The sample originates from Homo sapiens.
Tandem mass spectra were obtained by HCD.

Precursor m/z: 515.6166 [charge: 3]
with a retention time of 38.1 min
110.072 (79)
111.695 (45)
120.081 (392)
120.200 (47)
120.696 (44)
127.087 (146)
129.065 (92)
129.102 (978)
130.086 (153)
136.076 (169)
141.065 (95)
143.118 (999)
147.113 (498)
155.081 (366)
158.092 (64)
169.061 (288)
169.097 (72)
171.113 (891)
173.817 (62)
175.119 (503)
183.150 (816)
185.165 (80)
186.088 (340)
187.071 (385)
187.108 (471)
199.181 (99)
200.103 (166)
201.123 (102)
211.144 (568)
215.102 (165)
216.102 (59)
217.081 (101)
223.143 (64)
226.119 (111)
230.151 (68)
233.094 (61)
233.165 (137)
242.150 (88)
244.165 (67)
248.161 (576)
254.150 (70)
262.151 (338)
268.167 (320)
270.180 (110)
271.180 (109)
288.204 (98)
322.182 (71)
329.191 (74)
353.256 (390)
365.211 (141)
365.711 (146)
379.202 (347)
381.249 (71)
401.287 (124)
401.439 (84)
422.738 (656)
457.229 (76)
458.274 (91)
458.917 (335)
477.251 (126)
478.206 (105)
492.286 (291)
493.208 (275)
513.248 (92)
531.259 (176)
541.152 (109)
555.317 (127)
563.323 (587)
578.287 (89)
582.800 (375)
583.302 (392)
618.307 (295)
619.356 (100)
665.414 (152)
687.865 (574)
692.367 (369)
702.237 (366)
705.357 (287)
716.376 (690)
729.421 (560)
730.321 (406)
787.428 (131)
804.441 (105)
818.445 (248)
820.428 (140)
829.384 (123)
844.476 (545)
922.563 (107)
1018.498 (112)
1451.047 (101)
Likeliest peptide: LGPLSEKQEALMTK
Est. probability: 99%
Chemical formula: C67H117N17O22S
Error: -0.0 ppm
Share of listed intensity explained: 41%
Bonds covered: 11 of 13
Source protein: Carbohydrate sulfotransferase 15 (CHST15, Q7LFX5)
Residues: 498-511
Taxon: Homo sapiens
Peaks accounted for: y(1) = 147.113, y(2) = 248.161, y(3) = 379.202, y(4) = 492.286, y(5) = 563.323, y(6) = 692.367, y(7) = 820.428, y(10)²⁺ = 582.800, y(12)²⁺ = 687.865, y(12)³⁺ = 458.917, y(13)²⁺ = 716.376, b(2) = 171.113, b(3) = 268.167, b(4) = 381.249, y(1)-H2O = 129.102, y(1)-NH3 = 130.086, y(2)-H2O = 230.151, a(2) = 143.118, a(4) = 353.256, int(PLSEK) = 555.317, y(10)²⁺ M+1 = 583.302